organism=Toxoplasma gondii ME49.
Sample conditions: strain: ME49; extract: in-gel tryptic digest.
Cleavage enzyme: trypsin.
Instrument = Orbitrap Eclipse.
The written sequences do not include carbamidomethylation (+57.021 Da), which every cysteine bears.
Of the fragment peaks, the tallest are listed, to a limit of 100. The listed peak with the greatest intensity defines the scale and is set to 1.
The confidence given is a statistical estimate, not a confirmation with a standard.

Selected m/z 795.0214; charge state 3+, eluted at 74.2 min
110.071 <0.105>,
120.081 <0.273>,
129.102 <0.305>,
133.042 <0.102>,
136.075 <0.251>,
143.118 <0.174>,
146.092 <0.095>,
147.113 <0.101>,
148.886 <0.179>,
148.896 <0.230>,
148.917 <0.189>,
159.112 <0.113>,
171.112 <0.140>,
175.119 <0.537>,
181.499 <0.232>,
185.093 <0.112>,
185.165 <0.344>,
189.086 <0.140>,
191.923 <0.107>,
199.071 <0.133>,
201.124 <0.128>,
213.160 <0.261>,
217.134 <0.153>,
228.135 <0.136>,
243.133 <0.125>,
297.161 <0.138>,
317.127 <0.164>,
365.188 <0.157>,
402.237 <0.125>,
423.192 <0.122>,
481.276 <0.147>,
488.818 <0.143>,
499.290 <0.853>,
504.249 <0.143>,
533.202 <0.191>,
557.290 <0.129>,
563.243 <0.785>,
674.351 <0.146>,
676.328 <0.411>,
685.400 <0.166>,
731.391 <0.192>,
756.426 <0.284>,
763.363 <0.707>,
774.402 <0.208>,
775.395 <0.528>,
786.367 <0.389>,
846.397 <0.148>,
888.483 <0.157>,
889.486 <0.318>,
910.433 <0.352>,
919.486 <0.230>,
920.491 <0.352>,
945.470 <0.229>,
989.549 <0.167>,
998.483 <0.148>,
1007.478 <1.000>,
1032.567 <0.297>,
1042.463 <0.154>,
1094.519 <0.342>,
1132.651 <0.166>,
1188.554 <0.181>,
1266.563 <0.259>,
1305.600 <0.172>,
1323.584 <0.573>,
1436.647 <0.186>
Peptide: SECGVQGTQLGGDSPFSLGSEDR (confidence 99%)
Calculated monoisotopic mass: 2382.0394 Da | Matched intensity: 41% | Backbone bonds with an ion: 11 of 22 | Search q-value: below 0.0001 | Protein's organism: Toxoplasma gondii | Precursor neutral mass: 2382.042 Da
What each peak is:
mz,ion
1007.478,y9
563.243,y5
763.363,y7
1323.584,y13
175.119,y1
676.328,y6
910.433,y8
1094.519,y10
120.081,imm(F)
1266.563,y12
533.202,b5
1436.647,y14
317.127,internal CGV
1042.463,b10-H2O
504.249,y9 2+
189.086,a2
228.135,internal LGG
199.071,b2-H2O
133.042,imm(C(cam))